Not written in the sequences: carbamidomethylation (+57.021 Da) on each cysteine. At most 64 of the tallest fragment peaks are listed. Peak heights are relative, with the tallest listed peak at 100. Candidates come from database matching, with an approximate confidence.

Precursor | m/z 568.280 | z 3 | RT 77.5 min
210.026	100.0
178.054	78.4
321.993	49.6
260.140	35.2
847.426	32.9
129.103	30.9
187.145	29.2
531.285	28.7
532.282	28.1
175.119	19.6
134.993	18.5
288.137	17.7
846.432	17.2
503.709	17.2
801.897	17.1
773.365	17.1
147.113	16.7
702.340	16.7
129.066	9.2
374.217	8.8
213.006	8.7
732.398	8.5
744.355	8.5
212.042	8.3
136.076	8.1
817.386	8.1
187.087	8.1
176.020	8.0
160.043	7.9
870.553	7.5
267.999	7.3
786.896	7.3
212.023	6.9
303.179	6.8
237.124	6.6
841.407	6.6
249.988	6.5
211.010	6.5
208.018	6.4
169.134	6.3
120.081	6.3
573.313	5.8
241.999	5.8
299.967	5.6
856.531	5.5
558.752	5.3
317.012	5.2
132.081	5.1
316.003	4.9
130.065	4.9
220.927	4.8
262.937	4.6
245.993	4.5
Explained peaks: 175.119 (y1 +R), 303.179 (y3 +AG), 374.217 (y4 +A), 573.313 (y6 +AQ), 817.386 (y8 +DE), 773.365 (b8)
Assignment: KADNMAAALDEAQAAGR, probability 0.90
Modified residues: none
Formula: C68H115N23O26S
Theoretical neutral mass: 1701.8104 Da
Bonds covered: 6 of 16
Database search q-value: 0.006

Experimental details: Enzyme: trypsin. Measured on Q Exactive.